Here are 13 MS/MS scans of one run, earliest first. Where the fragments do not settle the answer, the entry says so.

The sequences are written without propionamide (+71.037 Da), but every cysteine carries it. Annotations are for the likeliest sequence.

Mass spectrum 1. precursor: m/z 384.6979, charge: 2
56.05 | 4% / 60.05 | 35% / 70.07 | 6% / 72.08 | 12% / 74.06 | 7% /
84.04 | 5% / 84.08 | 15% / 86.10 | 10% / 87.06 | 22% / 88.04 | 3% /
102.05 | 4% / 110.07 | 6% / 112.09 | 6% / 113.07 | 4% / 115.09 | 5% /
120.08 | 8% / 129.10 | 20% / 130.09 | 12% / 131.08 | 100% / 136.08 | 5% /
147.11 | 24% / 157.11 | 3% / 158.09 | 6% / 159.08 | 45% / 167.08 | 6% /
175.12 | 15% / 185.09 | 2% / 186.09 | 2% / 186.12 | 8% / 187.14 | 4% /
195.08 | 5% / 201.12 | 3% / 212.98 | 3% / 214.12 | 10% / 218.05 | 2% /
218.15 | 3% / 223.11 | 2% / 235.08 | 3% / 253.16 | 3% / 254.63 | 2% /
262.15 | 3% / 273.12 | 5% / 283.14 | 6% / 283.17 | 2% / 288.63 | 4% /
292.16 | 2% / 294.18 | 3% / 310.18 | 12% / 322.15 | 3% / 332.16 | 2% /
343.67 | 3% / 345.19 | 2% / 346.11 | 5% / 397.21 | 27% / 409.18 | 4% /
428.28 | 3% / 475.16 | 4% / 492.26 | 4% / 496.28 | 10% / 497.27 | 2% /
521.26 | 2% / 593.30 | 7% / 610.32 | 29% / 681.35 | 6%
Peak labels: {"60.05": "a(1)", "72.08": "imm(V)", "84.08": "imm(K-17)", "87.06": "imm(N)", "129.10": "y(1)-18", "130.09": "y(1)-17", "131.08": "a(2)", "136.08": "imm(Y)", "147.11": "y(1)", "158.09": "int. AN-28", "159.08": "b(2)", "186.09": "int. AN", "186.12": "int. NV-28", "214.12": "int. NV", "273.12": "b(3)", "292.16": "y(2)-18", "310.18": "y(2)", "397.21": "y(3)", "496.28": "y(4)", "593.30": "y(5)-17", "610.32": "y(5)", "681.35": "y(6)"}
Proposed sequence: SANVSYK - secure
Elemental formula: C33H53N9O12

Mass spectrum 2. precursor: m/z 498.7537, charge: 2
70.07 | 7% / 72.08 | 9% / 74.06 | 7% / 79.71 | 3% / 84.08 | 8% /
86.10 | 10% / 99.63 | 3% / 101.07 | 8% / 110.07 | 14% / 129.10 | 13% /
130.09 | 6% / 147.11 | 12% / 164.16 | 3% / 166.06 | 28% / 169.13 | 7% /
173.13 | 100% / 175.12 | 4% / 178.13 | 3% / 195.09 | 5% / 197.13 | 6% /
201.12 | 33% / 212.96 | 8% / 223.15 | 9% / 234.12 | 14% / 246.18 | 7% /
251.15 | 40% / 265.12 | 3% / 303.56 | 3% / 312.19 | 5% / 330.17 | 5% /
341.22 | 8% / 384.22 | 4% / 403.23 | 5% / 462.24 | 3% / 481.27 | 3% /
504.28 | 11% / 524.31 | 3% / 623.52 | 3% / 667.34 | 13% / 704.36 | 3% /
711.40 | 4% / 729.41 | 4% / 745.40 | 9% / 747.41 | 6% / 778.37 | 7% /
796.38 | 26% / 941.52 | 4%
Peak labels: {"72.08": "imm(V)", "74.06": "a(1)", "84.08": "imm(K-17)", "101.07": "imm(Q)", "129.10": "y(1)-18", "130.09": "y(1)-17", "147.11": "y(1)", "173.13": "a(2)", "201.12": "b(2)", "265.12": "int. YT", "330.17": "b(3)", "403.23": "y(4)", "504.28": "y(5)", "667.34": "y(6)", "778.37": "y(7)-18", "796.38": "y(7)"}
Proposed sequence: TVEYTGQAK - secure
Elemental formula: C43H69N11O16; Species: Bos taurus

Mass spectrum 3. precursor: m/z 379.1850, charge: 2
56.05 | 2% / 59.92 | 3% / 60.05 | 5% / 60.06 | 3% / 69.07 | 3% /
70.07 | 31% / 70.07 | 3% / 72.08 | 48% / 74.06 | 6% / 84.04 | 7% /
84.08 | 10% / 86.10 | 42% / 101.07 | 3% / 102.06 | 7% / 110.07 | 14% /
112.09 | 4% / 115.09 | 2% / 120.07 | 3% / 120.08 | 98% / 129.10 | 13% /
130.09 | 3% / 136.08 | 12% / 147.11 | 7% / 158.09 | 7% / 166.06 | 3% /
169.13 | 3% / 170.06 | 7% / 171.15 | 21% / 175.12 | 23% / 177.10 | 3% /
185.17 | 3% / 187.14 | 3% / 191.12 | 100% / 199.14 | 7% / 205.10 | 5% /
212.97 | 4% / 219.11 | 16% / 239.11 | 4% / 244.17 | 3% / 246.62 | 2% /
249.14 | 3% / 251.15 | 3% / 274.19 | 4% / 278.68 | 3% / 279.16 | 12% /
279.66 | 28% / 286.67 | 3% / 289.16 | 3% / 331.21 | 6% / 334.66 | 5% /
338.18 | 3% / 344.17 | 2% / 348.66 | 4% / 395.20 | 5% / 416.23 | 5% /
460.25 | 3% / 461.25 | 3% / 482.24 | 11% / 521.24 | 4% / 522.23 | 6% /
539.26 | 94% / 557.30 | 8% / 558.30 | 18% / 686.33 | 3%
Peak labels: {"60.05": "imm(S)", "112.09": "imm(R-17)", "120.08": "imm(F)", "136.08": "imm(Y)", "158.09": "y(1)-17", "175.12": "y(1)", "177.10": "int. FG-28", "191.12": "a(2)", "205.10": "int. FG", "219.11": "b(2)", "334.66": "y(6)-18^2+", "395.20": "y(3)", "482.24": "y(4)", "521.24": "y(5)-18", "522.23": "y(5)-17", "539.26": "y(5)", "686.33": "y(6)"}
Proposed sequence: AFGSGYR - secure
Elemental formula: C34H48N10O10; Species: Bos taurus

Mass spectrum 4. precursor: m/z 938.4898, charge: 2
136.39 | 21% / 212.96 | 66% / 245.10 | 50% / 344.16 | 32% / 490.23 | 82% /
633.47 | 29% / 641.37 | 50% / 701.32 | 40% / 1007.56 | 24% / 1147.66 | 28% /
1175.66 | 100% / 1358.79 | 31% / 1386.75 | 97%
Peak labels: {"245.10": "int. PM(+15.99)", "344.16": "int. PM(+15.99)V", "490.23": "y(4)", "641.37": "b(6)", "701.32": "y(6)", "1007.56": "b(10)", "1147.66": "a(12)", "1175.66": "b(12)", "1386.75": "b(14)"}
Proposed sequence: ATLAQRPAPTPAPNPM(+15.99)VQ - uncertain

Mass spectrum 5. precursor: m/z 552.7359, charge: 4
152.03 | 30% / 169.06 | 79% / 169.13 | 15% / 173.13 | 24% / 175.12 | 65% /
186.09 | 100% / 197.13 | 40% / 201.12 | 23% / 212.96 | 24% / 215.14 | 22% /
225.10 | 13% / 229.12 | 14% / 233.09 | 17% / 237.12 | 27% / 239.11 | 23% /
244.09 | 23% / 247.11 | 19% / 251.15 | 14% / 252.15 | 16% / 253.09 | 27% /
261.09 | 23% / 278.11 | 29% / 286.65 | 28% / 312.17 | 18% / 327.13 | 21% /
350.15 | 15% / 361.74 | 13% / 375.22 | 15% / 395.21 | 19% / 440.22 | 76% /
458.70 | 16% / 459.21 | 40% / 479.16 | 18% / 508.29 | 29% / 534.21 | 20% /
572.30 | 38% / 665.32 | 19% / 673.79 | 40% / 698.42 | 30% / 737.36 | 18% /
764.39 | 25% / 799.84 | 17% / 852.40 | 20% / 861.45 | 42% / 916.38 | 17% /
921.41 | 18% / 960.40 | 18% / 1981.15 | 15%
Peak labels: {"169.06": "b(2)-17", "175.12": "y(1)", "186.09": "b(2)", "286.65": "y(4)^2+", "312.17": "y(2)", "350.15": "int. DHP", "458.70": "y(7)^2+", "459.21": "y(3)", "572.30": "y(4)", "673.79": "y(11)^2+", "737.36": "y(6)-64", "799.84": "y(13)^2+", "852.40": "y(7)-64", "916.38": "y(7)"}
Proposed sequence: GQYNFDHPDAFDNDLM(+15.99)HR - probable
Elemental formula: C95H130N28O32S; Species: Bos taurus

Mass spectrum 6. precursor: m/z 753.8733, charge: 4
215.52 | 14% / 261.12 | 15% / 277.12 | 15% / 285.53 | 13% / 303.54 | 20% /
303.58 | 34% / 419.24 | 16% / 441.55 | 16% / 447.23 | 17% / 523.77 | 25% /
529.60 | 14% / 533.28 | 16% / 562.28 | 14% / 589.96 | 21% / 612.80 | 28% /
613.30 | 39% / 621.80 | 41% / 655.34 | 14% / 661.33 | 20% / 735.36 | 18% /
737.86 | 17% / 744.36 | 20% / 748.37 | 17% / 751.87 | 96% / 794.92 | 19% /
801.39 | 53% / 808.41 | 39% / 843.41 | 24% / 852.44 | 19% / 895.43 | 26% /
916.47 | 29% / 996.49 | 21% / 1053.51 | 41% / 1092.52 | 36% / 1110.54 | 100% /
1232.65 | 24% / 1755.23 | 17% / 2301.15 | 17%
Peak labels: {"261.12": "int. PY", "419.24": "y(3)", "447.23": "b(12)^3+", "533.28": "y(4)", "612.80": "b(11)-18^2+", "613.30": "b(11)-17^2+", "621.80": "b(11)^2+", "661.33": "b(12)-18^2+", "735.36": "b(6)-18", "751.87": "b(13)^2+", "801.39": "b(14)^2+", "808.41": "y(6)", "843.41": "b(15)-17^2+", "895.43": "y(7)", "916.47": "y(25)^3+", "996.49": "y(8)", "1053.51": "y(9)", "1092.52": "y(10)-18", "1110.54": "y(10)"}
Proposed sequence: HQFRPSFPASSPYVTTVGGTSFQNPFR - probable
Elemental formula: C138H198N38O39; Species: Bos taurus

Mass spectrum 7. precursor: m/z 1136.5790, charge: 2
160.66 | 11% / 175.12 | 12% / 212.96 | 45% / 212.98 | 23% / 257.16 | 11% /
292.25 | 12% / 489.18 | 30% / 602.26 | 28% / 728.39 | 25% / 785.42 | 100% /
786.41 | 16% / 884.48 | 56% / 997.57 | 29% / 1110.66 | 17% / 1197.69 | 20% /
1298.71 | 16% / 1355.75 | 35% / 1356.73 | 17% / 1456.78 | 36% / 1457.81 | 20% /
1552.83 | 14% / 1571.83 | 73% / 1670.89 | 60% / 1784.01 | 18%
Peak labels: {"175.12": "y(1)", "257.16": "y(2)-17", "489.18": "b(5)", "602.26": "b(6)", "728.39": "y(6)", "785.42": "y(7)", "786.41": "y(15)^2+", "884.48": "y(8)", "997.57": "y(9)", "1110.66": "y(10)", "1197.69": "y(11)", "1298.71": "y(12)", "1355.75": "y(13)", "1456.78": "y(14)", "1571.83": "y(15)", "1670.89": "y(16)", "1784.01": "y(17)"}
Proposed sequence: GGCEAIVDTGTSLIVGPVEEVR - secure
Elemental formula: C96H162N26O35S

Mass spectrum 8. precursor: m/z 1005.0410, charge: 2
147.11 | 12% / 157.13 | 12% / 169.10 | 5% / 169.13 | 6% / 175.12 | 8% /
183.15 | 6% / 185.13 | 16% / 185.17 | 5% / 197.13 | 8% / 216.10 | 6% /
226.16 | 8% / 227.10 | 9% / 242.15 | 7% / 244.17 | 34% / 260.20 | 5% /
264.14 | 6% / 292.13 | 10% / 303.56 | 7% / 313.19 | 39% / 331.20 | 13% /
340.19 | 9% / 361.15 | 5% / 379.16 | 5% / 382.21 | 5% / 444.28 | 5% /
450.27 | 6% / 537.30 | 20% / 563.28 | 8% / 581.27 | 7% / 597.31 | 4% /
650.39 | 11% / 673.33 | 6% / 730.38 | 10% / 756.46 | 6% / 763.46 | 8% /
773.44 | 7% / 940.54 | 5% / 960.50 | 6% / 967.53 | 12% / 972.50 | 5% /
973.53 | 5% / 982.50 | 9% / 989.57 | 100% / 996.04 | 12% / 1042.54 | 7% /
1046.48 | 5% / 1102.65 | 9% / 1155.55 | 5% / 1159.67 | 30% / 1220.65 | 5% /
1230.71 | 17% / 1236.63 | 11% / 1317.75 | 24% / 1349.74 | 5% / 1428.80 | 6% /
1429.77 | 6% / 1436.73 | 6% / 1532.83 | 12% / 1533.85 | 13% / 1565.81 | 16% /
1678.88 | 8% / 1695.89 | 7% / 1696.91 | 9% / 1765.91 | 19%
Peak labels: {"147.11": "y(1)", "197.13": "a(2)", "226.16": "y(2)-18", "244.17": "y(2)", "313.19": "y(3)-18", "331.20": "y(3)", "444.28": "y(4)", "581.27": "b(5)-18", "773.44": "y(7)", "967.53": "b(8)", "996.04": "p-18^2+", "1042.54": "y(10)", "1236.63": "b(11)", "1565.81": "b(14)", "1678.88": "b(15)", "1765.91": "b(16)"}
Proposed sequence: (-17.03)-QLTSWVLRPGDSLELSPK - probable
Elemental formula: C91H145N23O28; Species: Bos taurus

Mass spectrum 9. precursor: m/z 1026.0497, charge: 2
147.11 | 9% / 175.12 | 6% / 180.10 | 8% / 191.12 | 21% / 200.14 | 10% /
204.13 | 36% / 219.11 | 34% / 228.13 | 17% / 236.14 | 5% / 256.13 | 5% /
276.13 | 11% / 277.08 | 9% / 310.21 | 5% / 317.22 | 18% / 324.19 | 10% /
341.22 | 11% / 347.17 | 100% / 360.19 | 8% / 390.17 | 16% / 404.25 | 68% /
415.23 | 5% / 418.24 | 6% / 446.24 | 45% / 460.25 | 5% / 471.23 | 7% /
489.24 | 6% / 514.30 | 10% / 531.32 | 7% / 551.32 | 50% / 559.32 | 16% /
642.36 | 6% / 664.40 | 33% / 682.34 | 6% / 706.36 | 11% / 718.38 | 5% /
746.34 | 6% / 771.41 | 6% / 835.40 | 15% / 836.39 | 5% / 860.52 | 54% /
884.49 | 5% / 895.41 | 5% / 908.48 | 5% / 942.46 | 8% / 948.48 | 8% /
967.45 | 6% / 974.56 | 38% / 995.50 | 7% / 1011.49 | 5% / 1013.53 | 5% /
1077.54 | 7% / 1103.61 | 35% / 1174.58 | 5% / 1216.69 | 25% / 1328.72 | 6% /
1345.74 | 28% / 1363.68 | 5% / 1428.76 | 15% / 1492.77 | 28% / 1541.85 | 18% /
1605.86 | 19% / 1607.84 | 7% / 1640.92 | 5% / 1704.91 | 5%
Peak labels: {"147.11": "y(1)", "191.12": "a(2)", "200.14": "int. QV-28", "204.13": "y(2)", "219.11": "b(2)", "228.13": "int. QV", "276.13": "int. FQ", "277.08": "int. M(+15.99)E", "310.21": "int. PVL", "317.22": "y(3)", "341.22": "int. QVL", "347.17": "b(3)", "360.19": "int. VLM(+15.99)", "390.17": "int. LM(+15.99)E", "404.25": "y(4)", "418.24": "a(4)", "446.24": "b(4)", "531.32": "a(5)", "551.32": "y(5)", "559.32": "b(5)", "642.36": "b(6)-64", "664.40": "y(6)", "706.36": "b(6)", "835.40": "b(7)", "860.52": "y(8)", "884.49": "b(8)-64", "908.48": "y(16)-17^2+", "948.48": "b(8)", "974.56": "y(9)", "1013.53": "b(9)-64", "1103.61": "y(10)", "1216.69": "y(11)", "1328.72": "y(12)-17", "1345.74": "y(12)", "1492.77": "y(13)", "1541.85": "y(14)-64", "1605.86": "y(14)", "1640.92": "y(15)-64", "1704.91": "y(15)"}
Proposed sequence: AFQVLM(+15.99)ELENPVLFSLGK - secure
Elemental formula: C95H151N21O27S; Species: Bos taurus

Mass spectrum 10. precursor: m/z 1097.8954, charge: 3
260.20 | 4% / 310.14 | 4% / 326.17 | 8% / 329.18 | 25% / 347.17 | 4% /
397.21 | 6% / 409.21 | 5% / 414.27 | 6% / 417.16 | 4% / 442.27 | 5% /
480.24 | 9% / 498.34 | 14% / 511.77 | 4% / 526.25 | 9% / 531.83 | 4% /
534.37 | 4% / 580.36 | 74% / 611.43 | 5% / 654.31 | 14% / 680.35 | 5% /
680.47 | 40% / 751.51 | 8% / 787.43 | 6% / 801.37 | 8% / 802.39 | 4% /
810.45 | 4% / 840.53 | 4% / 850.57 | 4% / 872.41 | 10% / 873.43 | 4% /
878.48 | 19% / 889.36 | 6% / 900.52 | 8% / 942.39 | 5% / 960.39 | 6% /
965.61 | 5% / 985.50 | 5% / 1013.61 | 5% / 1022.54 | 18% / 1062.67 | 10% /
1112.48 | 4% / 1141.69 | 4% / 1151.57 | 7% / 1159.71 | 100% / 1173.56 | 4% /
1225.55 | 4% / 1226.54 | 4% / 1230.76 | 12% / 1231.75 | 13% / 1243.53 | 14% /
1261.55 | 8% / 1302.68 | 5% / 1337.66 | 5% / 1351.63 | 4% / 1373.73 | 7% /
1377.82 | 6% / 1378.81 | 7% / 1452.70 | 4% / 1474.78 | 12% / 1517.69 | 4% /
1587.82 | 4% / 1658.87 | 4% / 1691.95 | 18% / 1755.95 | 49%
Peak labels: {"260.20": "y(2)", "310.14": "int. PPD", "326.17": "int. LPD", "347.17": "int. QFA", "397.21": "int. PDLA", "409.21": "int. PPDV", "417.16": "b(4)", "480.24": "int. PPDVA", "526.25": "int. PDLAE", "531.83": "y(10)^2+", "580.36": "y(11)^2+", "654.31": "int. PDLAEQ", "680.47": "y(6)", "751.51": "y(7)", "850.57": "y(8)", "889.36": "b(8)", "942.39": "b(9)-18", "960.39": "b(9)", "965.61": "y(9)", "1062.67": "y(10)", "1141.69": "y(11)-18", "1159.71": "y(11)", "1230.76": "y(12)", "1231.75": "y(12) 13C", "1243.53": "b(12)-18", "1261.55": "b(12)", "1377.82": "y(13)"}
Proposed sequence: TEADSEQQASTLPDLAEQFAPPDVAPPLLIK - probable
Elemental formula: C146H231N35O51; Species: Bos taurus
Looks chimeric with: LM(+15.99)DFAIEAGDEEGTFSLDWEPDSAHVQLR (3+), giving y(7) 810.45, y(9) 1022.54, y(11) 1337.66, y(12) 1452.70

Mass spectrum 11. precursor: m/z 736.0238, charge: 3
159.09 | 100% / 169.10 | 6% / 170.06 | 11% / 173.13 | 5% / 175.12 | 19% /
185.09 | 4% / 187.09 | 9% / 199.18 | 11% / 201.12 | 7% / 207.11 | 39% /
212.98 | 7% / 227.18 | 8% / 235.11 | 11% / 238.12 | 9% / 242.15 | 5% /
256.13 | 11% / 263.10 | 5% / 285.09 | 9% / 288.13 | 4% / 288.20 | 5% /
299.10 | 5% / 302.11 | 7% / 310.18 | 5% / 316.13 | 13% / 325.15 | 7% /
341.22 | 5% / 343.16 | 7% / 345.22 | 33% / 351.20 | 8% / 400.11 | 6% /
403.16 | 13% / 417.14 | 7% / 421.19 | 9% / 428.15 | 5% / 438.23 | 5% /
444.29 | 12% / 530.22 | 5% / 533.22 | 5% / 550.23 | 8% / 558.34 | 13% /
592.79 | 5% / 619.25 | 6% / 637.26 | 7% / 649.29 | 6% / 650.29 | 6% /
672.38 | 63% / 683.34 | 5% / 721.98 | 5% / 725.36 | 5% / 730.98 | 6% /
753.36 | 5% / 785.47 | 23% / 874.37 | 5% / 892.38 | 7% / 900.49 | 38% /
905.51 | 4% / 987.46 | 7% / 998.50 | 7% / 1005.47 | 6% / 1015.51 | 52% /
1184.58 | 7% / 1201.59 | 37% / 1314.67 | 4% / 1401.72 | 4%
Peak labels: {"159.09": "imm(W)", "169.10": "int. PA", "173.13": "int. SI-28", "175.12": "y(1)", "185.09": "int. SP", "201.12": "int. SI", "207.11": "a(2)", "235.11": "b(2)", "238.12": "int. SPA-18", "256.13": "int. SPA", "288.13": "int. WE-28", "288.20": "y(2)", "302.11": "int. WD", "316.13": "int. WE", "343.16": "int. DIN", "345.22": "y(3)", "403.16": "int. WES", "417.14": "int. WDD", "421.19": "b(3)", "444.29": "y(4)", "530.22": "int. IWDD", "550.23": "b(4)", "558.34": "y(5)", "592.79": "y(10)-17^2+", "619.25": "b(5)-18", "637.26": "b(5)", "672.38": "y(6)", "785.47": "y(7)", "874.37": "b(8)-18", "892.38": "b(8)", "900.49": "y(8)", "987.46": "b(9)-18", "998.50": "y(9)-17", "1005.47": "b(9)", "1015.51": "y(9)", "1184.58": "y(10)-17", "1201.59": "y(10)", "1314.67": "y(11)", "1401.72": "y(12)"}
Proposed sequence: SFWESPASIWDDINNVGLR - secure
Elemental formula: C100H144N26O31; Species: Bos taurus

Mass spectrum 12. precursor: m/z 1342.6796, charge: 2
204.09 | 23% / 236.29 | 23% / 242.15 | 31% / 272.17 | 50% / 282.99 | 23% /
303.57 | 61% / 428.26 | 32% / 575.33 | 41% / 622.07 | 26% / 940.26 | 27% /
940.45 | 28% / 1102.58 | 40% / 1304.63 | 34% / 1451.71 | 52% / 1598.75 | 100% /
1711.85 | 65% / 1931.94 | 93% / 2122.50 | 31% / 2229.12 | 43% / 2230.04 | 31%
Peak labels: {"242.15": "b(3)", "272.17": "y(2)", "428.26": "y(4)", "575.33": "y(5)", "1102.58": "y(9)", "1304.63": "y(11)", "1451.71": "y(12)", "1598.75": "y(13)", "1711.85": "y(14)", "1931.94": "y(16)", "2229.12": "y(19)"}
Proposed sequence: GIAVDPTVGYLFFSDWQNVFGVPR - probable
Elemental formula: C128H182N30O34; Species: Bos taurus

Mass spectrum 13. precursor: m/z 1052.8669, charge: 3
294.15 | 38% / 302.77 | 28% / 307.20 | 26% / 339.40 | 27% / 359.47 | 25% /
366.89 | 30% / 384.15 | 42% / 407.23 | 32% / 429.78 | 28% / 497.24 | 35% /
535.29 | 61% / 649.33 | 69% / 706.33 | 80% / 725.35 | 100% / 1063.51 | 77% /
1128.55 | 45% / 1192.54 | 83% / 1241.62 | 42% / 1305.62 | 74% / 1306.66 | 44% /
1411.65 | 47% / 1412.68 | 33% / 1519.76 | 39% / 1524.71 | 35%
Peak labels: {"294.15": "y(2)", "384.15": "b(3)", "407.23": "y(3)", "497.24": "b(4)", "535.29": "y(5)", "649.33": "y(6)", "725.35": "b(6)", "1063.51": "y(10)", "1128.55": "y(11)-64", "1192.54": "y(11)", "1305.62": "y(12)", "1411.65": "b(13)", "1519.76": "y(14)"}
Proposed sequence: YYGILDPSM(+15.99)IANGLITLIEDDALNGAIM(+15.99)K - probable
Elemental formula: C140H226N32O46S2; Species: Bos taurus

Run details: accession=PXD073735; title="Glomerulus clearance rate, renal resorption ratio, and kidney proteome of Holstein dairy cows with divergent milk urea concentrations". Taxon: Bos taurus. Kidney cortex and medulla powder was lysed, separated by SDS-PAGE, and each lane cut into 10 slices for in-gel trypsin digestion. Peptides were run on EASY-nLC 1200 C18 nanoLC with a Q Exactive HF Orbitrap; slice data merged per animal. Experimental condition: strain: German Holstein; material: kidney cortex and medulla; medium: total mixed ration, 15% crude protein. The sample was digested using trypsin. Instrument for these spectra: Q Exactive HF.